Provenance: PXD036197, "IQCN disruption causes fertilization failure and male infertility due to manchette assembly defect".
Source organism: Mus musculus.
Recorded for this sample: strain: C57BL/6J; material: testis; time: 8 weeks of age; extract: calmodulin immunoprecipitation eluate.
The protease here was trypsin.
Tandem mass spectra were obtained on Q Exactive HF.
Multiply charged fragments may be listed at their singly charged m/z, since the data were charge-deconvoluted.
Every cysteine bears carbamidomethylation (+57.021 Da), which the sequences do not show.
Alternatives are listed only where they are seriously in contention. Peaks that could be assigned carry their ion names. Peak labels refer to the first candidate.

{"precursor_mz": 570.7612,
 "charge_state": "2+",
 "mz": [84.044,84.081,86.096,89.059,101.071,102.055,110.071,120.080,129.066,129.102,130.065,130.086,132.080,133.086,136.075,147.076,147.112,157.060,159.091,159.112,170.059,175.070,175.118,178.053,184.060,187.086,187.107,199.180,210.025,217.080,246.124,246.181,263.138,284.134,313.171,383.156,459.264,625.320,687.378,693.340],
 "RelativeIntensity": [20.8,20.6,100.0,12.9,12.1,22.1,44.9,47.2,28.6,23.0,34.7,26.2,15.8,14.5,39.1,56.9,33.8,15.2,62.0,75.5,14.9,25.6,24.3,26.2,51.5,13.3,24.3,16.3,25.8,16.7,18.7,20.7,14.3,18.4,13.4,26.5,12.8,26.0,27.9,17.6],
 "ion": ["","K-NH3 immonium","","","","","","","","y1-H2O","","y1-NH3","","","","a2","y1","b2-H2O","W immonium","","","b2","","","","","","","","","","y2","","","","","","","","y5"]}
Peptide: SSSWM[+15.9949]NWVK
Assignment confidence: confident
Modifications: oxidation on M5
Monoisotopic mass: 1139.5070 Da
Precursor mass error: +0.8 ppm
Observed mass: 1139.508 Da
Specificity: one end was not made by the enzyme
Stretches of unproven order: S3-W4, M5-W7